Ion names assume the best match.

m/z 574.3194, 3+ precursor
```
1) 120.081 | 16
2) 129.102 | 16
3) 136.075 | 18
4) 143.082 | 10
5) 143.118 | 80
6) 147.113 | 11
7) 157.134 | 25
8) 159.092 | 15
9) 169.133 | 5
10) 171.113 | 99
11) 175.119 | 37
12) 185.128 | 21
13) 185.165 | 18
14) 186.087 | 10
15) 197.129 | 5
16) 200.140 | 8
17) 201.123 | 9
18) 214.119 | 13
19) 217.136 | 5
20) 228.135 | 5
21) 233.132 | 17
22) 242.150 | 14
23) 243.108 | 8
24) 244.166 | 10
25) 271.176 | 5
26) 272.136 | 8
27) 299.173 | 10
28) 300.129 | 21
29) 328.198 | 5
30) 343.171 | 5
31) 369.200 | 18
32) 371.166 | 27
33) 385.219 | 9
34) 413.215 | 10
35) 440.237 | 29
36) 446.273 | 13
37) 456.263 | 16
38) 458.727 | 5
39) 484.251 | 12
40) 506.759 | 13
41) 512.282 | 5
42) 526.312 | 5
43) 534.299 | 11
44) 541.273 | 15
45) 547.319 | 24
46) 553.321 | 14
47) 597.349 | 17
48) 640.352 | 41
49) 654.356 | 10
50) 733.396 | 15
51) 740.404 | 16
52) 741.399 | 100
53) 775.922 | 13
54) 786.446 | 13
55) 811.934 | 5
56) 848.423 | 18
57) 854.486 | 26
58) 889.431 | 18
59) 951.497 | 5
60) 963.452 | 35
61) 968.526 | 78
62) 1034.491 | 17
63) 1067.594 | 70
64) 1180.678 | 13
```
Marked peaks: int(AA) = 143.082, a2+ = 143.118, int(AI-CO) = 157.134, b2+ = 171.113, y1+ = 175.119, int(AI) = 185.128, int(AGG) = 186.087, int(NI-CO) = 200.140, int(SI) = 201.123, int(VN) = 214.119, int(NI) = 228.135, b3+ = 242.150, int(AGGG) = 243.108, a4+ = 271.176, b4+ = 299.173, y3+ = 369.200, a6+ = 385.219, b6+ = 413.215, y4+ = 440.237, y10++ = 534.299, b8+ = 541.273, y5+ = 553.321, y6+ = 640.352, b9+ = 654.356, y16++ = 740.404, y7+ = 741.399, y17++ = 775.922, y8+ = 854.486, y9-NH3+ = 951.497, y9+ = 968.526, y10+ = 1067.594, y11+ = 1180.678
Assignment: VAAGGGGAIVNITSIAGHR (99%)
PTMs: none
Precursor mass error: -1.0 ppm
From protein: Short-chain dehydrogenase/reductase SDR (Pden_2155, A1B403)
Location: 124-142
Species: Paracoccus denitrificans
Residues the ladder does not order: V1-A2, G7-A8, G17-H18

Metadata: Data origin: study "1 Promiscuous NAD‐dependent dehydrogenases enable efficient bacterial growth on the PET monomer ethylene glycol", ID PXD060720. Sample: Paracoccus denitrificans SD1. Recorded for this sample: material: cells. Proteins were proteolysed with trypsin. Run on Orbitrap Exploris 480, fragmented with HCD.